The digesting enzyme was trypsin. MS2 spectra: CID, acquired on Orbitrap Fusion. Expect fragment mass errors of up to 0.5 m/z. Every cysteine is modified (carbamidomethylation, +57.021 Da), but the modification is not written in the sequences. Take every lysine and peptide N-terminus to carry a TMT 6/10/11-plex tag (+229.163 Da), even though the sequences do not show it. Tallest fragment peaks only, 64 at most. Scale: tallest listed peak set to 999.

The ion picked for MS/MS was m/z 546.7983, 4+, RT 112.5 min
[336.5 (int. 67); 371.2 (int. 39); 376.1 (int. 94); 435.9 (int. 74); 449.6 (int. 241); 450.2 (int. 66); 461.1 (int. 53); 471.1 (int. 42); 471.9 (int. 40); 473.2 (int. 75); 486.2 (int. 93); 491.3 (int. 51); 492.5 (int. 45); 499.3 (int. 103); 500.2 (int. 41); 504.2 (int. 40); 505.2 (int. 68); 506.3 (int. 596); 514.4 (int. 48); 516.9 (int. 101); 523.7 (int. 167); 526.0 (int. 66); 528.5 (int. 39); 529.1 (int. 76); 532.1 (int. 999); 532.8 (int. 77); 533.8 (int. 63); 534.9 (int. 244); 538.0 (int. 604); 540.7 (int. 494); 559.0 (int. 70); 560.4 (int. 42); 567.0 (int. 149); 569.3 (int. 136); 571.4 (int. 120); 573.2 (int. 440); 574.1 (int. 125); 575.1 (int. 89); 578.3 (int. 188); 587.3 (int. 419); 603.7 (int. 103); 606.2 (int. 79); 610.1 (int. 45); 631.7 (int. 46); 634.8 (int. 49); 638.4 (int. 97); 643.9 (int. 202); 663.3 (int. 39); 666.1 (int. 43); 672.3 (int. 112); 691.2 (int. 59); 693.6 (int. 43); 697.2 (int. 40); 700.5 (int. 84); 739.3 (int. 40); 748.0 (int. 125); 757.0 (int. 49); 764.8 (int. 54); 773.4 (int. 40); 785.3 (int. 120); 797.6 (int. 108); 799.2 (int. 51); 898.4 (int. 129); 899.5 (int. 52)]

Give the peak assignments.
371.2 y3, 486.2 y4, 506.3 b7++, 534.9 b8++, 573.2 y5, 574.1 y5 iso1, 578.3 y11-H2O++, 587.3 y11++, 643.9 y12++, 672.3 y6 or b4, 700.5 y13++, 748.0 b12-H2O++ or y14-H2O++, 773.4 y7, 785.3 b5, 797.6 b13-H2O++, 898.4 b6, 899.5 b6 iso1

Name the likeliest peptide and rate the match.
EESPLLIGQQSTVSDVPR (secure, 99%)

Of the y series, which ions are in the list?
y3, y4, y5, y7, y11, y12 and y13.

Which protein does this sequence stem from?
Fibronectin (FN1, P02751), residues 1526 to 1543.

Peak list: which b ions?
b5, b6, b7 and b8.

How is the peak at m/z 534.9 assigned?
The signal at m/z 534.9 is annotated b8++: the first 8 residues (EESPLLIG), charge 2+.